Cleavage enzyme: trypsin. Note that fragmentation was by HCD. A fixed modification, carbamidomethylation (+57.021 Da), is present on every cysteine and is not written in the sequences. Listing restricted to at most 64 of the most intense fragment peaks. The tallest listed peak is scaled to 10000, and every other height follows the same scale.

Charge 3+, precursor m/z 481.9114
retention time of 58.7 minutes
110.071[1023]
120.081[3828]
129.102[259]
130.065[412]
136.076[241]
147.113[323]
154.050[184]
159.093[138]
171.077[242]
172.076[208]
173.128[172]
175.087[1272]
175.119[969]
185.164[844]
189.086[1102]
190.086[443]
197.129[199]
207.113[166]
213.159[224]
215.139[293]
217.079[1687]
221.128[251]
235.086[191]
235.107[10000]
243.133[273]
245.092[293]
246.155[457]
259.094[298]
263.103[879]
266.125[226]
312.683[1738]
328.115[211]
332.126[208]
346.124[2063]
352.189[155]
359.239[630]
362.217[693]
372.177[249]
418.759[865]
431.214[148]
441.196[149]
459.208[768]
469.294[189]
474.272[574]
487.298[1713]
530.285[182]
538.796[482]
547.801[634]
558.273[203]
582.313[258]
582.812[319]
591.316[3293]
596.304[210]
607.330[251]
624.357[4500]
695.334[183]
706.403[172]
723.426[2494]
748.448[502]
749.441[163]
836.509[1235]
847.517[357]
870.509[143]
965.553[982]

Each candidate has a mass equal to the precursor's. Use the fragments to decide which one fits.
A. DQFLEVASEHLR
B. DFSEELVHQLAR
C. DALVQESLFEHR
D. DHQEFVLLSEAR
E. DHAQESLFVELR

Option B, DFSEELVHQLAR.

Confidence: 99%
Peak labels:
y1 175.119
y2 246.155
y3 359.239
y4 487.298
y5 624.357
y5^2 312.683
y6 723.426
y6^2 362.217
y7 836.509
y7^2 418.759
y8 965.553
y9^2 547.801
y10^2 591.316
b2 263.103
y5-NH3 607.330
y6-NH3 706.403
y8-H2O^2 474.272
y9-H2O^2 538.796
y10-H2O^2 582.313
b2-H2O 245.092
b3-H2O 332.126
a2 235.107
internal LV-CO 185.164
internal LV 213.159
internal EL-CO 215.139
internal EL 243.133
internal EE 259.094
internal HQ 266.125
internal SEE-H2O 328.115
internal SEE 346.124
internal EEL 372.177
internal SEEL 459.208
H immonium 110.071
F immonium 120.081
y10-H2O^2 13C 582.812